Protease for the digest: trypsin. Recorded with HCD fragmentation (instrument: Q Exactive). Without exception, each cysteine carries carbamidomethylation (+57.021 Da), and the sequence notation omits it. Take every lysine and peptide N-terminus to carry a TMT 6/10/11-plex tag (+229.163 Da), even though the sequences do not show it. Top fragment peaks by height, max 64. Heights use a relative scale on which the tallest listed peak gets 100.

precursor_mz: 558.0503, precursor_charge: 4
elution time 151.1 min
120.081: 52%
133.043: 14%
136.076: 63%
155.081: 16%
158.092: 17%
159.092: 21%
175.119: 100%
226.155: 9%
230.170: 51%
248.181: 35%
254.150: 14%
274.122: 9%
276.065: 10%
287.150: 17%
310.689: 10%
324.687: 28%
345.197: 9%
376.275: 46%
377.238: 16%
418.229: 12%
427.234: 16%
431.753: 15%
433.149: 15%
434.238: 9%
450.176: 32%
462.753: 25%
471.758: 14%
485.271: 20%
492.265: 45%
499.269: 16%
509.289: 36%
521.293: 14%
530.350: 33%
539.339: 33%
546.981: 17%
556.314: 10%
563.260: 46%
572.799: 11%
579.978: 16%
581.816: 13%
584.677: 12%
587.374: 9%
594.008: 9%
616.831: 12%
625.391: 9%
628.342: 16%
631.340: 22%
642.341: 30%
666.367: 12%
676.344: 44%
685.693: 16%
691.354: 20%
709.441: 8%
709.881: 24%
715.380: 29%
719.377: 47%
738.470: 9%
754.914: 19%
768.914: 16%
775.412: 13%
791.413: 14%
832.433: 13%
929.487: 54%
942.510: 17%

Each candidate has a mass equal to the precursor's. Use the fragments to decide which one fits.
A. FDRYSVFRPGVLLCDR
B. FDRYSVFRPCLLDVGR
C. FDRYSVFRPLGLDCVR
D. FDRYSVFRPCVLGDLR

Answer: A, FDRYSVFRPGVLLCDR. How many b and y ions match? 21 for A, 15 for B, 15 for C and 15 for D.

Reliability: 99%
Assignments: 175.119 = y1; 450.176 = y3; 563.260 = y4; 676.344 = y5; 775.412 = y6; 832.433 = y7; 929.487 = y8; 616.831 = y10++; 666.367 = y11++; 709.881 = y12++; 791.413 = y13++; 579.978 = y14+++; 377.238 = b1; 492.265 = b2; 324.687 = b3++; 499.269 = b6++; 572.799 = b7++; 434.238 = b8+++; 556.314 = b12+++; 594.008 = b13+++; 685.693 = b15+++; 158.092 = y1-NH3; 433.149 = y3-NH3; 631.340 = b3-NH3; 642.341 = b8-NH3++; 719.377 = b10-NH3++; 768.914 = b11-NH3++; 155.081 = int. PG; 254.150 = int. PGV; 274.122 = int. LC; 276.065 = int. CD; 120.081 = F immonium; 133.043 = C(cam) immonium; 136.076 = Y immonium; 230.170 = intact tag